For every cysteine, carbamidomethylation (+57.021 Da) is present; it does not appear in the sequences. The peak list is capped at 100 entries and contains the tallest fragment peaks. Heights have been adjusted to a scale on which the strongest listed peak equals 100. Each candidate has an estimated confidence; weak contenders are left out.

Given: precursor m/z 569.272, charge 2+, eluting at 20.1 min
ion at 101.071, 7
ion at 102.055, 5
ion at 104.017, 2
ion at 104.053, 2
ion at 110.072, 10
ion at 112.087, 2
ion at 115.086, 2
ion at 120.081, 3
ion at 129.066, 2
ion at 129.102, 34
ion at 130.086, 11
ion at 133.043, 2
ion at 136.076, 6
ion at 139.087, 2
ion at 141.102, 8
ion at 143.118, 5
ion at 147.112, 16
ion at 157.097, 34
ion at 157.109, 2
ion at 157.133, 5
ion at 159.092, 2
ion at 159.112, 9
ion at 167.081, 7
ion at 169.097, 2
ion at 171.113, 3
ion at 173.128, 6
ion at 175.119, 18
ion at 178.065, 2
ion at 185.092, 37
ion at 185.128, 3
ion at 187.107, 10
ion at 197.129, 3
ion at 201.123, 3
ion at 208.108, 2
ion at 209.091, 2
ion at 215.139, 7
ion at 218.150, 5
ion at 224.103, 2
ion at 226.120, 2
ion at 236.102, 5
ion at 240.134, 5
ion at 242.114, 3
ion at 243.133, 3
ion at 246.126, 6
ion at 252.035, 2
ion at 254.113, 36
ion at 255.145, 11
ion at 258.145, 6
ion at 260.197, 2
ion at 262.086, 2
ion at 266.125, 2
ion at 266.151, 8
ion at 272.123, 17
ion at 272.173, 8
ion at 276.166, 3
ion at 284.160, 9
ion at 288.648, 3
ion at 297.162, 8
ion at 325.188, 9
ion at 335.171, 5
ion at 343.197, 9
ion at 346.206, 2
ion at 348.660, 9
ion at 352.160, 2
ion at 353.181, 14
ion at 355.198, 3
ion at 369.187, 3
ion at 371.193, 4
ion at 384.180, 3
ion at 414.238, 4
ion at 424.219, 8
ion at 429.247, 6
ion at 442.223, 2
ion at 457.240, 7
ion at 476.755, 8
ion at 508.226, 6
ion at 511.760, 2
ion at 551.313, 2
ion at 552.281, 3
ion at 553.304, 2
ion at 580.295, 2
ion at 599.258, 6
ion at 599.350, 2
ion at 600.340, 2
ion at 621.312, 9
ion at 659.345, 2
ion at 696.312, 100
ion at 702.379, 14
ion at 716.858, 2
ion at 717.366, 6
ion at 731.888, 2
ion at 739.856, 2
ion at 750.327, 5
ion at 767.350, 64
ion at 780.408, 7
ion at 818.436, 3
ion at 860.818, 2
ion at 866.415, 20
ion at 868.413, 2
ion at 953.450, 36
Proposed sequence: SPSVAPYCTR - 0.99
Theoretical neutral mass: 1136.5284 Da | Intensity explained: 62% | Bond coverage: 7 of 9 | Taxon: Homo sapiens | Neutral mass: 1136.529 Da | Order taken from the database: S1-P2, Y7-C8
Fragment annotation: 175.12 (y(1)), 276.17 (y(2)), 599.26 (y(4)), 696.31 (y(5)), 348.66 (y(5)++), 767.35 (y(6)), 384.18 (y(6)++), 866.42 (y(7)), 953.45 (y(8)), 185.09 (b(2)), 272.12 (b(3)), 371.19 (b(4)), 157.11 (y(1)-H2O), 750.33 (y(6)-NH3), 167.08 (b(2)-H2O), 254.11 (b(3)-H2O), 353.18 (b(4)-H2O), 424.22 (b(5)-H2O), 157.10 (a(2)), 343.20 (a(4)), 141.10 (internal AP-CO), 143.12 (internal VA-CO), 159.11 (internal SV-CO), 169.10 (internal AP), 171.11 (internal VA), 187.11 (internal SV), 240.13 (internal SVA-H2O), 258.15 (internal SVA), 262.09 (internal CT), 266.15 (internal PSV-H2O), 284.16 (internal PSV), 355.20 (internal PSVA), 112.09 (immonium R-NH3), 133.04 (immonium C(cam)), 136.08 (immonium Y)

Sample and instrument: The sample under study is from Homo sapiens. Sample details: material: ejaculated spermatozoa. Which fragmentation method? HCD.